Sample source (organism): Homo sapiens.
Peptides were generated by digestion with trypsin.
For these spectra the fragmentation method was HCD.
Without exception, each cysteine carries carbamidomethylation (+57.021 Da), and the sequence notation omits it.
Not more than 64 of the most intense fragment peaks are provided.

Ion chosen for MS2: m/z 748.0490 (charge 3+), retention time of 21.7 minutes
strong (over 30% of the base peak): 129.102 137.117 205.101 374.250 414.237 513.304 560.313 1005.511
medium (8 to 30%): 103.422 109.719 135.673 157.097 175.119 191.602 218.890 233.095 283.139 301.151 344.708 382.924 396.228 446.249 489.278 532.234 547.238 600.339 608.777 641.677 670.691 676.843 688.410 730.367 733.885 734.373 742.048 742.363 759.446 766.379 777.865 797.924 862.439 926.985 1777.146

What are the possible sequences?
TMSAKEKGKFEDMAKADKAR
Chance of being right: 0.99

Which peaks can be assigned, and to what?
175.119 is y1+, 374.250 is y3+, 489.278 is y4+, 560.313 is y5+, 688.410 is y6+, 344.708 is y6++, 759.446 is y7+, 1005.511 is y9+, 733.885 is y13++, 797.924 is y14++, 862.439 is y15++, 641.677 is y17+++, 233.095 is b2+, 742.363 is b13++, 777.865 is b14++, 205.101 is a2+, 742.048 is prec-H2O+++